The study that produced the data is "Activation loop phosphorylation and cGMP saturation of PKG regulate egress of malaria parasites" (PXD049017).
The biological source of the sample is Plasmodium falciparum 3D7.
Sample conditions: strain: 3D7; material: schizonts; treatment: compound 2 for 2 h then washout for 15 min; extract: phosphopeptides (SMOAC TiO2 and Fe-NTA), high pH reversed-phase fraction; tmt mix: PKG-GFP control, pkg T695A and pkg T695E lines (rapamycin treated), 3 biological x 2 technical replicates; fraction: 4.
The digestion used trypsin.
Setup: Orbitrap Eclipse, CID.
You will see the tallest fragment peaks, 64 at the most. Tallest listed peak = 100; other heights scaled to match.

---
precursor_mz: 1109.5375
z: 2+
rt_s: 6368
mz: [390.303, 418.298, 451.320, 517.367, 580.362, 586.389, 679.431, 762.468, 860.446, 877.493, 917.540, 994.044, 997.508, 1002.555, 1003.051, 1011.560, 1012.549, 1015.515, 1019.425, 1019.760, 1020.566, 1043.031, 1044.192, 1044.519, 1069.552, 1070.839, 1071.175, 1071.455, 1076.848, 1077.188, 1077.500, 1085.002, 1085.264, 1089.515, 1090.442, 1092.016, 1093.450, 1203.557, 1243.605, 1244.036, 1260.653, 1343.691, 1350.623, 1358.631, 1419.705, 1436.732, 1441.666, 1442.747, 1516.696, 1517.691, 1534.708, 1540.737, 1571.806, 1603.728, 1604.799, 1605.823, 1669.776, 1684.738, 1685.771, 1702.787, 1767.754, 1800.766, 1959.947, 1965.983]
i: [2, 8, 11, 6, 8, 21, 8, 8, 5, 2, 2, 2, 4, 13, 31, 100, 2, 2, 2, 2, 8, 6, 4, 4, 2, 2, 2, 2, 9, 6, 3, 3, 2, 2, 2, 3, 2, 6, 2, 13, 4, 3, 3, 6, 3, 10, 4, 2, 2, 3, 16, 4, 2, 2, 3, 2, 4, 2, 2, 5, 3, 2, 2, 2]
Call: [TMTpro]-IVS[Phospho]PSFNNDT[Phospho]VEK[TMTpro] (confidence 0.99)
PTMs: a TMTpro tag on the N-terminus, phosphorylation on S3, phosphorylation on T10 and a TMTpro tag on K13 | Molecular formula: C79[13C]14H152N18[15N]4O35P2 | Error: -0.6 ppm | Matched intensity: 40% | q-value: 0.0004 | Neutral mass: 2217.060 Da | Residues the ladder does not order: P4-S5
Peak labels: [(390.303, "a_1"), (418.298, "b_1"), (451.320, "y_1"), (517.367, "b_2"), (580.362, "y_2"), (586.389, "b_3-H3PO4"), (679.431, "y_3"), (762.468, "y_4-H3PO4"), (860.446, "y_4"), (877.493, "y_5-H3PO4"), (917.540, "b_6-H3PO4"), (997.508, "b_6-H2O"), (1015.515, "b_6"), (1089.515, "y_6"), (1203.557, "y_7"), (1243.605, "b_8"), (1260.653, "b_9-H3PO4"), (1350.623, "y_8"), (1358.631, "b_9"), (1436.732, "y_10-H3PO4"), (1441.666, "b_10-H3PO4"), (1516.696, "y_10-H2O"), (1517.691, "y_10-NH3"), (1534.708, "y_10"), (1540.737, "b_11-H3PO4"), (1603.728, "y_11-H3PO4"), (1669.776, "b_12-H3PO4"), (1702.787, "y_12-H3PO4"), (1767.754, "b_12"), (1800.766, "y_12")]